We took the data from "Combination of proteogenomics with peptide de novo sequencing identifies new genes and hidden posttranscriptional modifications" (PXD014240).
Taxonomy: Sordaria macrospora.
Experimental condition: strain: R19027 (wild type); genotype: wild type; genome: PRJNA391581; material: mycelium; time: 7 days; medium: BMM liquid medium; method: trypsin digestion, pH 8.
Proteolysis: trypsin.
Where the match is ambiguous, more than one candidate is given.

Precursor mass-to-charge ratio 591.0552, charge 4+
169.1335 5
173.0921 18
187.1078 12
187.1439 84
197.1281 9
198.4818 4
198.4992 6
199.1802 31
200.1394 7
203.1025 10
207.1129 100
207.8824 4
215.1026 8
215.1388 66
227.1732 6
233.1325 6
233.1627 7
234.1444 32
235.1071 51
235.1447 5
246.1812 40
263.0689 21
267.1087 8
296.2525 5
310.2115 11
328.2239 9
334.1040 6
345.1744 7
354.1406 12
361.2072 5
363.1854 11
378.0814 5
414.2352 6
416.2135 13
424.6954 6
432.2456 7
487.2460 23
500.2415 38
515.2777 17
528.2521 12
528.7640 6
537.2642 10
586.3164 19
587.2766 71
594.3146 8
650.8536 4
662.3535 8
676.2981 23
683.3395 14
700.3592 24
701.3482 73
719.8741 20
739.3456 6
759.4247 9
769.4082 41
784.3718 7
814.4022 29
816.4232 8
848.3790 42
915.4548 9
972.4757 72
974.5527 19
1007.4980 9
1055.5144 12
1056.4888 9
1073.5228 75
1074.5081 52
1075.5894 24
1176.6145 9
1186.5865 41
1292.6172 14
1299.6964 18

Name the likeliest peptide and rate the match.
TAKDVADM(ox)LTLLTGTNLSHESK [0.99]

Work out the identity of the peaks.
b2 173.0921 | internal DV-CO 187.1078 | internal LT-CO 187.1439 | internal LT-H2O 197.1281 | internal LL-CO 199.1802 | internal AK 200.1394 | internal DV 215.1026 | internal LT 215.1388 | internal LL 227.1732 | y2 234.1444 | internal DM(ox) 263.0689 | internal HE 267.1087 | internal LTL-H2O 310.2115 | internal LTL 328.2239 | internal ADM(ox) 334.1040 | y3-H2O 345.1744 | internal SHE 354.1406 | y3 363.1854 | internal AKDV 414.2352 | b4 416.2135 | b8++ 424.6954 | y4 500.2415 | b5 515.2777 | y10-H2O++ 528.2521 | y10++ 537.2642 | b6 586.3164 | y5 587.2766 | b7-H2O 683.3395 | y6 700.3592 | b7 701.3482 | y7 814.4022 | b8 848.3790 | y8 915.4548 | y9 972.4757 | y10-H2O 1055.5144 | y10-NH3 1056.4888 | y10 1073.5228 | y11 1186.5865 | y12 1299.6964

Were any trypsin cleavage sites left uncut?
n = 1; after K3.

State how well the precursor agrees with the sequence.
Referenced to the computed m/z of 591.0546, the error is +1.0 ppm.

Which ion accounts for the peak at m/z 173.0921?
m/z 173.0921 is b2: the first 2 residues (TA), charge 1+.